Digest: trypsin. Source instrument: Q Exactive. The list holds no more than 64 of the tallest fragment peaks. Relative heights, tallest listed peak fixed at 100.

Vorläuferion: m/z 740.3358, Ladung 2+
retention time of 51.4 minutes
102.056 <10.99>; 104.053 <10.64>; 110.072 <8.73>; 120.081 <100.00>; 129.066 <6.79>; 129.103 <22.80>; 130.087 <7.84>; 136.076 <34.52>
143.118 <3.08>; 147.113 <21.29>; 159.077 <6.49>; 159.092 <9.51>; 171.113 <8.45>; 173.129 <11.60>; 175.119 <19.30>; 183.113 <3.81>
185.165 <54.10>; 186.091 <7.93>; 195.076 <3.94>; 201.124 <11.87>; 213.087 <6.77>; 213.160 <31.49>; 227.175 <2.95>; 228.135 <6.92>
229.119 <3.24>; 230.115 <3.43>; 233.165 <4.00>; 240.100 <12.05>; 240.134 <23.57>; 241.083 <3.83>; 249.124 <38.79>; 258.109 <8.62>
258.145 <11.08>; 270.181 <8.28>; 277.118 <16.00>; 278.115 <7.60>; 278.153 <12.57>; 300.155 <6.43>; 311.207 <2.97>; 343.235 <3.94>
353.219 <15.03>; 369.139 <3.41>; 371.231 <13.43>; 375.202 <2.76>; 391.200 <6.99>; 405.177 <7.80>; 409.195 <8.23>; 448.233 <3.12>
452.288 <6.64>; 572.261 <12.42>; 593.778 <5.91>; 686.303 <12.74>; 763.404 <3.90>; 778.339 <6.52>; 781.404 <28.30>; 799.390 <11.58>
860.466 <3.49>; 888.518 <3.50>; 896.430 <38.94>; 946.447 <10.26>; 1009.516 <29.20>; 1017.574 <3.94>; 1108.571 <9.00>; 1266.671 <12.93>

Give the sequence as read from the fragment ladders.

Neutral precursor mass: 1478.657 Da, from m/z 740.3358 at charge 2+.

y ladder, starting at 19.018 for water plus a proton, read from the C-terminus:
y1 147.113: +128.095 = K
y2 278.153: +131.040 = M
y3 409.195: +131.042 = M
y4 572.261: +163.066 = Y
y5 686.303: +114.042 = N
y6 799.390: +113.087 = L/I
y7 946.447: +147.057 = F
Gap from the last y ion to MH+: 533.22 = an unassigned stretch

For the b series, read from the N-terminus and start from a proton (1.007):
b2 277.118: +276.111 = a gap (could be E + F, in either order)
b3 405.177: +128.059 = Q

The complement of y 946.447 lies 129.05 from b 405.177: E

What the steps support is <276.111>QEFLNYMMK; they leave the rest open. L = Leu or Ile.

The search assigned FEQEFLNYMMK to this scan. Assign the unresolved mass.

FE accounts for the 276.111 gap (calc. 276.111).
Calculated mass 1478.657 Da; observed 1478.657 Da.

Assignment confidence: very high
Peaks accounted for: 102.06 immonium E | 104.05 immonium M | 120.08 immonium F | 129.10 y1-H2O | 130.09 y1-NH3 | 136.08 immonium Y | 147.11 y1 | 249.12 a2 | 277.12 b2 | 278.15 y2 | 375.20 internal FLN | 391.20 internal LNY | 405.18 b3 | 409.20 y3 | 572.26 y4 | 593.78 y9-NH3++ | 686.30 y5 | 799.39 y6 | 946.45 y7